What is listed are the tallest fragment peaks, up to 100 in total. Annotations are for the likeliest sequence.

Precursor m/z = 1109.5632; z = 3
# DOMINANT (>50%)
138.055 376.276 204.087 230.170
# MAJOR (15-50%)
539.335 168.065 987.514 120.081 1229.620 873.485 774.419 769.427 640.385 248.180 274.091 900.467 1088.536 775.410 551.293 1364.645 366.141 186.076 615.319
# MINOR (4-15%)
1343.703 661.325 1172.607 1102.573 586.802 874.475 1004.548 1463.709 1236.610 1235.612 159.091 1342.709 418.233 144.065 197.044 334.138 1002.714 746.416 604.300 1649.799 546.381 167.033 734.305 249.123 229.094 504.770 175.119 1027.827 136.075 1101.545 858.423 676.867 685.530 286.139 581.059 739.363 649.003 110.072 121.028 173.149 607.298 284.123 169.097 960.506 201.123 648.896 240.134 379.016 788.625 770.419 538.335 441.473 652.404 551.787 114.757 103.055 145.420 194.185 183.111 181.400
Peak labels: y1 +K(+229.16) at 376.28; y2 +Y at 539.34; y3 +T at 640.39; y4 +E at 769.43; y5 +M at 900.47; y7 +TS at 1088.54; y8 +F at 1235.61; y9 +E at 1364.65; y10 +V at 1463.71; y12 +GE at 1649.80; b2 +(+229.16)-GM at 418.23; b3 +W at 604.30; b4 +G at 661.33; b5 +L at 774.42; b6 +V at 873.49; b7 +N at 987.51; b9 +NA at 1172.61; b10 +G at 1229.62; b11 +I at 1342.71; a5 at 746.42; int GEV at 286.14; int FGE at 334.14; imm(F) at 120.08; imm(Y) at 136.08; imm(W) at 159.09; cleaved tag at 230.17; y8 iso1 at 1236.61; b11 iso1 at 1343.70
Rank 1: (+229.16)-GMWGLVNNAGISTFGEVEFTSMETYK(+229.16)
Probability: 0.90
Could also be: n/a
PTMs: a TMT 6/10/11-plex tag on the N-terminus and a TMT 6/10/11-plex tag on K26
Elemental formula: C144[13C]8H230N32[15N]2O45S2
Calculated mass: 3325.6405 Da
Precursor mass error: +8.2 ppm
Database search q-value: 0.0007
From protein: D-beta-hydroxybutyrate dehydrogenase, mitochondrial (BDH1, A0A8P0TKP9)
Protein positions: 215-240
Precursor neutral mass: 3325.668 Da

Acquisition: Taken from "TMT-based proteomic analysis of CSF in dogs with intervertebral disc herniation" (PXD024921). Organism of origin: Canis lupus familiaris. The study profiles cerebrospinal fluid proteins in dogs with intervertebral disc herniation and in healthy control dogs, to find disease-related proteins and pathways. Nine affected and six healthy dogs were labelled with TMT 10-plex across two multiplexed experiments, each including a pooled internal standard. Metabolomics was done separately. The sample was digested using trypsin. Run on Q Exactive Plus.